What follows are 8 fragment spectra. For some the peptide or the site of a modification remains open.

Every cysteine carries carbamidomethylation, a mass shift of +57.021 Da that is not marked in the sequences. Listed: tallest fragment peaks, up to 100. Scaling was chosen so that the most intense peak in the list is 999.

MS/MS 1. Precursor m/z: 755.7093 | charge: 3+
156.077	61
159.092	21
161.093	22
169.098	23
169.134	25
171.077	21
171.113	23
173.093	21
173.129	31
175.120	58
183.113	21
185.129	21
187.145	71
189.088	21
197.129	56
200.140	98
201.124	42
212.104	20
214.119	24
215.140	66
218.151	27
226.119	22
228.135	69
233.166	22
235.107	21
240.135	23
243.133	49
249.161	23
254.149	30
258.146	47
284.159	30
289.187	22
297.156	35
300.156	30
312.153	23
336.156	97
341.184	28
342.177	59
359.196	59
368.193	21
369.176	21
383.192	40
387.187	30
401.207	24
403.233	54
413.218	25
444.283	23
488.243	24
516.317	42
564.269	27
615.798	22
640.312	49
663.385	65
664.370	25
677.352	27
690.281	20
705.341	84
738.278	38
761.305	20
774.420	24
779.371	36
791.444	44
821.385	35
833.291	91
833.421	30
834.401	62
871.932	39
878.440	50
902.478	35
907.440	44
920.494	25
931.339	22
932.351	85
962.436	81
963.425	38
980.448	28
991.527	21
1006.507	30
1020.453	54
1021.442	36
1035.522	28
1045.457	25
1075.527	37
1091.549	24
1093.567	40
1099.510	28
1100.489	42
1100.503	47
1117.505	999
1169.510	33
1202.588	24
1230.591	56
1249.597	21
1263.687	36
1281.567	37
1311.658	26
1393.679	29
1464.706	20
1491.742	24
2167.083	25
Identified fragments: 156.077 = y1 +H, 640.312 = y5, 834.401 = y7 +GH, 963.425 = y8 +E, 1020.453 = y9 +G, 1117.505 = y10 +P, 1230.591 = y11 +I, 615.798 = y11++, 1464.706 = y13 +AY, 215.140 = b2 +LT, 359.196 = b4 +SG, 1035.522 = b10, 1099.510 = y10-H2O, 1100.489 = y10-NH3, 197.129 = b2-H2O, 284.159 = b3-H2O, 341.184 = b4-H2O, 187.145 = a2, 240.135 = int(SGI-H2O), 258.146 = int(SGI), 300.156 = int(GIE), 336.156 = int(TAY), 387.187 = int(SGIE), 401.207 = int(EVTA)
Candidate: LTSGIEVTAYIPGEGHNLQEH
Certainty: 99%
Lower-ranked matches: none

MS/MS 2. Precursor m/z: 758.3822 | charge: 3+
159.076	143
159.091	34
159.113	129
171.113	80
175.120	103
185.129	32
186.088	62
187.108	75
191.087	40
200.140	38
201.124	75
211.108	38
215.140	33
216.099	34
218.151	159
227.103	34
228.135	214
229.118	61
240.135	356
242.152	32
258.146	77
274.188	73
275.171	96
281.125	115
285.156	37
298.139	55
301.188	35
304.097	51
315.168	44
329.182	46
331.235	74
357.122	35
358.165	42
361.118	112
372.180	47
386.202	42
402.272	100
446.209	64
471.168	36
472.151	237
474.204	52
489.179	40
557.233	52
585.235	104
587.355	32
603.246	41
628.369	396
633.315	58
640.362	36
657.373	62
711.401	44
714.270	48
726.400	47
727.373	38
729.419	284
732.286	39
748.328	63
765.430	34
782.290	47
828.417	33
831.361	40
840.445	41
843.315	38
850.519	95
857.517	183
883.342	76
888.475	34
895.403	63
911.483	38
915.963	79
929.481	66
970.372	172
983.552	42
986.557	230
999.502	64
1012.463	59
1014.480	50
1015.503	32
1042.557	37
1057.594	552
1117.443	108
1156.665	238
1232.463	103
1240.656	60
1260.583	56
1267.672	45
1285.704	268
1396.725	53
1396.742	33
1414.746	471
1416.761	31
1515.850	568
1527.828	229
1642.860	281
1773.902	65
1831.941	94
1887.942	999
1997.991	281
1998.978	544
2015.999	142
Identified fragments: 218.151 = y2 +AK, 331.235 = y3 +L, 402.272 = y4 +A, 628.369 = y6 +PE, 729.419 = y7 +T, 857.517 = y8 +K, 986.557 = y9 +E, 1057.594 = y10 +A, 1156.665 = y11 +V, 1285.704 = y12 +E, 1414.746 = y13 +E, 1527.828 = y14 +I, 1642.860 = y15 +D, 1773.902 = y16 +M, 915.963 = y17++ +G, 1887.942 = y18 +G, 2015.999 = y19 +Q, 159.076 = b2 +AS, 258.146 = b3 +V, 386.202 = b4 +Q, 200.140 = y2-H2O, 201.124 = y2-NH3, 711.401 = y7-H2O, 1396.725 = y13-H2O, 1997.991 = y19-H2O, 1998.978 = y19-NH3, 999.502 = y19-H2O++, 240.135 = b3-H2O, 159.113 = int(SV-CO), 171.113 = int(VA), 185.129 = int(AL), 186.088 = int(QG), 187.108 = int(SV), 227.103 = int(PE), 228.135 = int(VQ), 229.118 = int(DI), 285.156 = int(VQG), 298.139 = int(PEA), 304.097 = int(GMD), 315.168 = int(SVQ), 329.182 = int(AEK), 358.165 = int(DIE), 361.118 = int(GGMD), 372.180 = int(IEE)
Candidate: ASVQGGMDIEEVAEKTPEALAK
Certainty: 99%
Lower-ranked matches: none

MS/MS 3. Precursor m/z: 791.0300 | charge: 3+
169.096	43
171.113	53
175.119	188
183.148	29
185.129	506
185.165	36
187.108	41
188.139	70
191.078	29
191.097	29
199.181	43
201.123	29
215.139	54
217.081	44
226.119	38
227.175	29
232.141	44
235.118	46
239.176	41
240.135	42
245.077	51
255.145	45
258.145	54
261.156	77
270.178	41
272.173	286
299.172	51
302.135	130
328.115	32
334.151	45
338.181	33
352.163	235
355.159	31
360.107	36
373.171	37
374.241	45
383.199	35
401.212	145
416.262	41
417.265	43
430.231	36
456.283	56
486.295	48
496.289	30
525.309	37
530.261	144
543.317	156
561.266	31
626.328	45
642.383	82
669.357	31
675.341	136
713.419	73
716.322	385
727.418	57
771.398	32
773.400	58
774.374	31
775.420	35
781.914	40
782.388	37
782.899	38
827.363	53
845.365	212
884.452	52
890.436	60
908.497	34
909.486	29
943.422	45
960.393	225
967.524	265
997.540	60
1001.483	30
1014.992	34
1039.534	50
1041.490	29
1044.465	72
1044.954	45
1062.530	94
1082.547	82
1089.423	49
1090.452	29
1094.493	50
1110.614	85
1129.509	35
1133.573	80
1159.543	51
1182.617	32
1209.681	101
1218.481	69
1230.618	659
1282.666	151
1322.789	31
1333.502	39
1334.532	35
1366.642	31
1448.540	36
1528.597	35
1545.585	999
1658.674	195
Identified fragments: 175.119 = y1 +R, 272.173 = y2 +P, 401.212 = y3 +E, 530.261 = y4 +E, 716.322 = y6 +GE, 845.365 = y7 +E, 960.393 = y8 +D, 1089.423 = y9 +E, 1218.481 = y10 +E, 1333.502 = y11 +D, 1448.540 = y12 +D, 1545.585 = y13 +P, 1658.674 = y14 +L, 943.422 = y16++ +VK, 1044.465 = y18++ +SD, 1129.509 = y20++ +AV, 185.129 = b2 +IA, 713.419 = b7, 1282.666 = b12, 255.145 = y2-NH3, 383.199 = y3-H2O, 827.363 = y7-H2O, 169.096 = int(VS-H2O), 171.113 = int(AV), 187.108 = int(VS), 217.081 = int(DE-CO), 240.135 = int(AVS-H2O), 245.077 = int(DE), 258.145 = int(AVS), 302.135 = int(VSD), 328.115 = int(PDD), 360.107 = int(DDE), 373.171 = int(AVSD), 430.231 = int(SDVK), 456.283 = int(DVKL)
Candidate: IAVSDVKLPDDEEDEGEEEPR
Certainty: 99%
Lower-ranked matches: none

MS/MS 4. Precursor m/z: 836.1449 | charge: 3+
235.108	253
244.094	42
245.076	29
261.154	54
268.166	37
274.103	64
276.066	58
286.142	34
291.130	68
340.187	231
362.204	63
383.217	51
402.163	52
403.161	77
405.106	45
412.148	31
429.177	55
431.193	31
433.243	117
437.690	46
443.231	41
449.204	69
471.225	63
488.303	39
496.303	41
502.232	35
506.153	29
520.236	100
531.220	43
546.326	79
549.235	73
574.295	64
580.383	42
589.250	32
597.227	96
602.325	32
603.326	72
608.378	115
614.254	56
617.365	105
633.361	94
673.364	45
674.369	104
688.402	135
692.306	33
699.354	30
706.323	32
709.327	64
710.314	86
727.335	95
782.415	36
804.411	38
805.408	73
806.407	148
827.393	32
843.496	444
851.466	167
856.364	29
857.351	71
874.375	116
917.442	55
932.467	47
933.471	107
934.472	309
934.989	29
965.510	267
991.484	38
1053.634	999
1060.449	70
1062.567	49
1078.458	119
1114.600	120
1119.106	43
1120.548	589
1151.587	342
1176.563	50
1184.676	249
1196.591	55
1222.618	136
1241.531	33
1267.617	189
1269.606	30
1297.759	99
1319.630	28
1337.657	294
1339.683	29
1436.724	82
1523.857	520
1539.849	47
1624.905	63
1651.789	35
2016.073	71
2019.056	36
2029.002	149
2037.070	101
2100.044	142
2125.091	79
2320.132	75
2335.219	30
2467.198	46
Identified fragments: 1184.676 = y23++, 633.361 = b6, 805.408 = b8 +GD, 933.471 = b10 +GA, 1151.587 = b12 +FA, 806.407 = b8 isotope, 934.472 = b10 isotope
Candidate: HPVTVVGDGAFAMTLVRGGRPVLR selected as M+1
Certainty: 45%
Lower-ranked matches: none

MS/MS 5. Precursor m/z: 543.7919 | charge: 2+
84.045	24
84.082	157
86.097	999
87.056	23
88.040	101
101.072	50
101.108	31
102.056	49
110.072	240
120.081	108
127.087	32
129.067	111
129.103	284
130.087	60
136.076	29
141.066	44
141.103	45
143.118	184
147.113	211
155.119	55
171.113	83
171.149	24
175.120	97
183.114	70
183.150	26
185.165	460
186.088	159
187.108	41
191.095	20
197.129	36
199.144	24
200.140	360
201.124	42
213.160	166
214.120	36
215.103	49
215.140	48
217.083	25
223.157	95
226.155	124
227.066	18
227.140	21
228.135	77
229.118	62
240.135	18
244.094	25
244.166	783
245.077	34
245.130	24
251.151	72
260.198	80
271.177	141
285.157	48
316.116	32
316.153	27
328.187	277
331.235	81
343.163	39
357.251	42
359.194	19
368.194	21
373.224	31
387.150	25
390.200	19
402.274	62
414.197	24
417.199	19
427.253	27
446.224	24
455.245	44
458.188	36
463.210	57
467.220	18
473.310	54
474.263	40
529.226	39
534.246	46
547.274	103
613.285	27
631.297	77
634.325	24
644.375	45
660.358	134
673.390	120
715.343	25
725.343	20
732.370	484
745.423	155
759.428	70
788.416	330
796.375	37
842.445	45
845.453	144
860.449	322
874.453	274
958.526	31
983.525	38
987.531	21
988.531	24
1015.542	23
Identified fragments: 147.113 = y1 +K, 260.198 = y2 +L, 331.235 = y3 +A, 402.274 = y4 +A, 473.310 = y5 +A, 673.390 = y7 +EA, 788.416 = y8 +D, 958.526 = y10 +GL, 1015.542 = y11 +G, 129.067 = b2 +AG, 186.088 = b3 +G, 414.197 = b5 +LD, 129.103 = y1-H2O, 130.087 = y1-NH3, 101.072 = a2, 214.120 = int(AAA), 228.135 = int(GGL), 285.157 = int(AAAA), 316.116 = int(DEA), 343.163 = int(GGLD), 387.150 = int(DEAA), 84.045 = immonium E-H2O, 84.082 = immonium K-NH3, 86.097 = immonium L/I, 88.040 = immonium D, 101.108 = immonium K, 102.056 = immonium E
Candidate: AGGLDEAAAALK
Certainty: 99%
Lower-ranked matches: none

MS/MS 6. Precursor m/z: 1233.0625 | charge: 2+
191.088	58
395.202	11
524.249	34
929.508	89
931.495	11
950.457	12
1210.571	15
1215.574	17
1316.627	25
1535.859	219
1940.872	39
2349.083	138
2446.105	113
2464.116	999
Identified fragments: 395.202 = y3 +YGR, 524.249 = y4 +E, 950.457 = y8, 2349.083 = y27, 1940.872 = b24, 2464.116 = precursor
Candidate: DRGGPGGAGGGSAGGGSSATPTLDEYGR selected as M+1
Certainty: 60%
Lower-ranked matches: none

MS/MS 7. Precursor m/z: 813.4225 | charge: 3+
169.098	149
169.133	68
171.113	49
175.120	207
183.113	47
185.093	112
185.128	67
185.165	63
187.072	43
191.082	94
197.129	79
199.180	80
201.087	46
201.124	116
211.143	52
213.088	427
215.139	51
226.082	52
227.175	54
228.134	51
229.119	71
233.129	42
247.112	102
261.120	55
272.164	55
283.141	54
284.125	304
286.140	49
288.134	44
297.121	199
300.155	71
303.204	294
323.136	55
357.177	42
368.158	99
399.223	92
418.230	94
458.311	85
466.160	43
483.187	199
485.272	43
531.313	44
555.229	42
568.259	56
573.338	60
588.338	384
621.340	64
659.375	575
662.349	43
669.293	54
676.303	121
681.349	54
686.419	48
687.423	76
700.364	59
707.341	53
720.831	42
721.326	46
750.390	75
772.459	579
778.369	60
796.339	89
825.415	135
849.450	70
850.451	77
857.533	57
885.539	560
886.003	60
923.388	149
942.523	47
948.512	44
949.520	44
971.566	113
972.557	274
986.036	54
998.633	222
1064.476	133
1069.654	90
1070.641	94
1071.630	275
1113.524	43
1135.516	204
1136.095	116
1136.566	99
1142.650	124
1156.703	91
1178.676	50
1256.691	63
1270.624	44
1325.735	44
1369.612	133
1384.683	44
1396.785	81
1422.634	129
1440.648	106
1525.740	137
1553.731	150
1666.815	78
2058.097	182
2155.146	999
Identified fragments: -
Candidate: unknown

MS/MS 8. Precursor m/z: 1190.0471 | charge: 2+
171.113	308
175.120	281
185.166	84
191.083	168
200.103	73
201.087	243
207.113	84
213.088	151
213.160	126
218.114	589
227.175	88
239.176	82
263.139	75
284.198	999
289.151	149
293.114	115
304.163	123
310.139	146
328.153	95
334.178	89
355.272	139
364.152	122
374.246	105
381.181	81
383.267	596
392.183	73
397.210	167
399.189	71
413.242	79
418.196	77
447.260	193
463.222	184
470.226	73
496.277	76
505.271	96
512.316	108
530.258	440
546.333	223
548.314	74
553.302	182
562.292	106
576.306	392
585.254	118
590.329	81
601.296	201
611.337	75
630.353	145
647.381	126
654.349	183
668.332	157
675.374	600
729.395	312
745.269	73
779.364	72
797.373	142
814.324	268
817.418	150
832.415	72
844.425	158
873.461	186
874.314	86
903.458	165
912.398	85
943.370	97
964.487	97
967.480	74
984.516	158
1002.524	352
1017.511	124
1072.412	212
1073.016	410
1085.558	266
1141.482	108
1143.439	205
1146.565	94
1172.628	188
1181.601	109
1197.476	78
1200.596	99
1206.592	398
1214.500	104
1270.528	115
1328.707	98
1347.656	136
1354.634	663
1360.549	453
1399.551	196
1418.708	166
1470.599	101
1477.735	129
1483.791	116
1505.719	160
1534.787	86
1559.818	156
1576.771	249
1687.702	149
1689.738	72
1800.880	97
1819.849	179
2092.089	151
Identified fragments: 175.120 = y1 +R, 304.163 = y2 +E, 530.258 = y4 +PE, 601.296 = y5 +A, 729.395 = y6 +K, 844.425 = y7 +D, 1085.558 = y9 +QI, 1200.596 = y10 +D, 1347.656 = y11 +F, 1418.708 = y12 +A, 1505.719 = y13 +S, 1576.771 = y14 +A, 1819.849 = y16 +NE, 1073.016 = y19++ +PDL, 207.113 = a2
Candidate: AYPDLNEASAFDQIDKAPEER
Certainty: 90%
Lower-ranked matches: none

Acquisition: Species sampled: Streptomyces rimosus subsp. rimosus. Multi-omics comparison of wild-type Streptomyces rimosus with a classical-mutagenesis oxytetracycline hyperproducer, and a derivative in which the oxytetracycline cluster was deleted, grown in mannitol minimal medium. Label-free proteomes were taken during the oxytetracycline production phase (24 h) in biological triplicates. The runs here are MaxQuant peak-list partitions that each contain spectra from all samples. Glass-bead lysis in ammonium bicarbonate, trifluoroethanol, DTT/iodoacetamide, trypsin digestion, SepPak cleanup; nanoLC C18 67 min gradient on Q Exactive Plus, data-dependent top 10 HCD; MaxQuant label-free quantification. Protein cleavage by trypsin. Fragments with a clear isotope pattern were recalculated as singly charged ions.